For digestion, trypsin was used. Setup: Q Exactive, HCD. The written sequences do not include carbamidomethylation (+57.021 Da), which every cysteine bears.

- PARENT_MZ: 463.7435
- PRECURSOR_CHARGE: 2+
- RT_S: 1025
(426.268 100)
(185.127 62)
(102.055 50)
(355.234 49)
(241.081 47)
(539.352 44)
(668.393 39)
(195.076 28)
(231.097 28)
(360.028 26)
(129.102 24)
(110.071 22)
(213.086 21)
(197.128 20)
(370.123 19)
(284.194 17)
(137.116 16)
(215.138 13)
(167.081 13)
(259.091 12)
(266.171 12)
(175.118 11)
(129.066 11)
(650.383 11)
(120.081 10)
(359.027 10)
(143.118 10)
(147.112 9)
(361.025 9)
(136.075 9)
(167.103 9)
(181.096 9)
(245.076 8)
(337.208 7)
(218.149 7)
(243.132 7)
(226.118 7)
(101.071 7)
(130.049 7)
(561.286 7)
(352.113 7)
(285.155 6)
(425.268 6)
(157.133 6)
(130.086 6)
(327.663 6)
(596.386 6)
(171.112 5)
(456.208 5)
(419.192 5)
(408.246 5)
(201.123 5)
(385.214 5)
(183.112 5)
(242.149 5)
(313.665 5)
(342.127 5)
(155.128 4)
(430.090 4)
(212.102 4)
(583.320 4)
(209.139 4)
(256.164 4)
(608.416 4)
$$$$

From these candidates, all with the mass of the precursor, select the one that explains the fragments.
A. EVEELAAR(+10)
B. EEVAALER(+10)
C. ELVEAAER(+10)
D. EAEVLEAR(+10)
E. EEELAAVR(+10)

(E)

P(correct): 0.99
Peak identities:
| m/z | ion |
|---|---|
| 185.127 | y1 |
| 284.194 | y2 |
| 355.234 | y3 |
| 426.268 | y4 |
| 539.352 | y5 |
| 668.393 | y6 |
| 259.091 | b2 |
| 650.383 | y6-H2O |
| 241.081 | b2-H2O |
| 370.123 | b3-H2O |
| 102.055 | a1 |
| 231.097 | a2 |
| 143.118 | internal AV-CO |
| 171.112 | internal AV |
| 215.138 | internal EL-CO |
| 242.149 | internal AAV |
| 243.132 | internal EL |
| 256.164 | internal LAA |